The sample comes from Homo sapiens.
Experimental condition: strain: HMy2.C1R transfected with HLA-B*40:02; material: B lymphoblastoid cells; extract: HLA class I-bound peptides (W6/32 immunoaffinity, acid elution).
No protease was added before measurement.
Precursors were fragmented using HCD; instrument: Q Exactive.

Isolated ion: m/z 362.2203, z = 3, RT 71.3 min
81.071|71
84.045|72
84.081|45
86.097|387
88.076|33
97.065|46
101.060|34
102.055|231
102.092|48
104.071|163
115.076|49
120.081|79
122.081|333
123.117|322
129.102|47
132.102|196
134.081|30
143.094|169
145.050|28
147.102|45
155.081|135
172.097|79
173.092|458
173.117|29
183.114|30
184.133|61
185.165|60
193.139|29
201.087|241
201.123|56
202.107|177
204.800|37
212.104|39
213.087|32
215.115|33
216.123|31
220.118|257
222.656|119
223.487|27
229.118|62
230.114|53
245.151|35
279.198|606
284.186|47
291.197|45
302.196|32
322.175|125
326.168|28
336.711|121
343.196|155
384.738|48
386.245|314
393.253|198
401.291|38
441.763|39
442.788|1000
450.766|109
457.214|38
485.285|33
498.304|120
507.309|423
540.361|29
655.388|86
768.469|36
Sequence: AEVLDLRRL
ID confidence: firm
Modified residues: none; Elemental formula: C47H85N15O14; Calculated mass: 1083.6400 Da; Share of listed intensity explained: 55%; From protein: DNA-directed RNA polymerase I subunit RPA1 (POLR1A, O95602); Protein positions: 1592-1600; Organism: Homo sapiens; Neutral mass: 1083.639 Da
Explained peaks: y7(2+) = 442.788, y4(2+) = 279.198, a2 = 173.092, y8(2+) = 507.309, imm L/I = 86.097, b2 = 201.087, imm E = 102.055, y6(2+) = 393.253, y1 = 132.102, y5(2+) = 336.711, y8-18(2+) = 498.304, y3(2+) = 222.656, y5-17 = 655.388, imm E-18 = 84.045, EV internal = 229.118, EV-28 internal = 201.123, y6-17(2+) = 384.738, y6-17 = 768.469, y4-17 = 540.361